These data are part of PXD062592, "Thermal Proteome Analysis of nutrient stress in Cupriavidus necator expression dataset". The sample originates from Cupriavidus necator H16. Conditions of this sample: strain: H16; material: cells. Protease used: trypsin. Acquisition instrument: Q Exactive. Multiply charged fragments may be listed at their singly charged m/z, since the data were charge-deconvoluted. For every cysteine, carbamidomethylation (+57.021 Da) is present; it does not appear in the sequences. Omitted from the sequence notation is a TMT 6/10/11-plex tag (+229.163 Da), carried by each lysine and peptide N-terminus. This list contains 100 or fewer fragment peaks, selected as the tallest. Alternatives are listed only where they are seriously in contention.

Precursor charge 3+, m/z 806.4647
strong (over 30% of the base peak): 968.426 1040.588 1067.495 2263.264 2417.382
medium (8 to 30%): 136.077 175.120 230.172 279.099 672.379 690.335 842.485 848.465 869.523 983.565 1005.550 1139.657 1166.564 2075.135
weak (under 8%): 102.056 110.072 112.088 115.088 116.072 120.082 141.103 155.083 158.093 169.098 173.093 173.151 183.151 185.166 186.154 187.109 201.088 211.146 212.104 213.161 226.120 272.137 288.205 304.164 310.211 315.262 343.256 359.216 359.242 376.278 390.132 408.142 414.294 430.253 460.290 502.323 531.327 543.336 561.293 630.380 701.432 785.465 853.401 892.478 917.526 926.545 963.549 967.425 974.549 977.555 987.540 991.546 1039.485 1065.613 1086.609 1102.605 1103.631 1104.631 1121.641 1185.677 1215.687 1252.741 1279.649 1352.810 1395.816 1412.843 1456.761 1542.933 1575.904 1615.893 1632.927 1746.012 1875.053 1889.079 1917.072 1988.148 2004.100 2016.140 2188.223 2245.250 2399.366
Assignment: LAEEIGYPLVVRPSYVLGGR
Probability: 0.99
PTMs: only the fixed ones
Molecular formula: C109[13C]4H182N27[15N]O30
Precursor error: +1.7 ppm
Bond coverage: 14 of 19
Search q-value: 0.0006
Taxon: Cupriavidus necator
Order taken from the database: V11-R12, P13-Y15, L17-G19
Fragment assignments: immonium E = 102.056 | immonium R-NH3 = 112.088 | immonium Y = 136.077 | y1-NH3 = 158.093 | y1 = 175.120 | cleaved tag = 230.172 | y3-NH3 = 272.137 | int. PLV = 310.211 | a1 = 315.262 | b1 = 343.256 | b2 = 414.294 | b3 = 543.336 | b4 = 672.379 | b5 = 785.465 | b6 = 842.485 | y8 = 848.465 | a7 = 977.555 | b7-H2O = 987.540 | b7 = 1005.550 | y10-NH3 = 1086.609 | b8 = 1102.605 | y10 = 1103.631 | y10 isotope = 1104.631 | y11-NH3 = 1185.677 | b9 = 1215.687 | b11-H2O = 1395.816 | y13 = 1412.843 | y14 = 1575.904 | y15-NH3 = 1615.893 | y15 = 1632.927 | y16 = 1746.012 | y17 = 1875.053 | a15 = 1889.079 | b15 = 1917.072 | a16 = 1988.148 | y18 = 2004.100 | b16 = 2016.140 | y19 = 2075.135 | p = 2417.382